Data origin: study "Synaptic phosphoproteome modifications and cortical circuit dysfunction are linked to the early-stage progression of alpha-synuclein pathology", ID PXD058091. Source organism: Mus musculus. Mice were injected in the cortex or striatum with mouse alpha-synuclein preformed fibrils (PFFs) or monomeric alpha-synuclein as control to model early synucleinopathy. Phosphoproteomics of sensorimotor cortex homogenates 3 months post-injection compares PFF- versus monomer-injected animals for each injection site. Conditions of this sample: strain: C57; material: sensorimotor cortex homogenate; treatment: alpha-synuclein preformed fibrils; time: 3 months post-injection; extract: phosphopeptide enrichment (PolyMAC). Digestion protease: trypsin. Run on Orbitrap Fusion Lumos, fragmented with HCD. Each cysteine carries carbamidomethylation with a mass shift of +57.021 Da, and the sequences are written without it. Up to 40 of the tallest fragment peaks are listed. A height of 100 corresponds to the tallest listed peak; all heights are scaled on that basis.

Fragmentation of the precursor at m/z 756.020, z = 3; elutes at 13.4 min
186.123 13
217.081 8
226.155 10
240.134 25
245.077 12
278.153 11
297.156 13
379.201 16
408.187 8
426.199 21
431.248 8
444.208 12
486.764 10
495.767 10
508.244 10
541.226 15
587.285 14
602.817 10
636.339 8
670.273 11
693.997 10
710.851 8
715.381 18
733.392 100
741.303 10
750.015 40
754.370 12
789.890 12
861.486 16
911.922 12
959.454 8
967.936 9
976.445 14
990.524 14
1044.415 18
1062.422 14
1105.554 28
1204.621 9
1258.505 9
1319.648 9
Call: EGKEDEASTDVDEKPKETMK
Match confidence: 0.99
Mods: none
Matched intensity: 93%
Neutral mass: 2265.038 Da
Ion assignments: 733.392 [y6]; 750.015 [precursor-H2O^3+]; 1105.554 [y9]; 426.199 [b4-H2O]; 715.381 [y6-H2O]; 1044.415 [b10-H2O]; 379.201 [y3]; 861.486 [y7]; 541.226 [b5-H2O]; 976.445 [y17^2+]; 587.285 [int(PKETM)]; 1062.422 [b10]; 990.524 [y8]; 186.123 [int(GK)]; 297.156 [b3-H2O]; 911.922 [y16^2+]; 789.890 [y14^2+]; 754.370 [y13^2+]; 444.208 [b4]; 245.077 [int(ED)]; 278.153 [y2]; 670.273 [b6-H2O]; 602.817 [y10^2+]; 508.244 [y4]; 226.155 [int(KP)]; 495.767 [y8^2+]; 486.764 [y8-H2O^2+]; 693.997 [y18^3+]; 741.303 [b7-H2O]; 1204.621 [y10]; 1319.648 [y11]; 967.936 [y17-NH3^2+]; 1258.505 [b12-H2O]; 217.081 [int(TD)]; 431.248 [y7^2+]; 636.339 [y5]; 710.851 [y12^2+]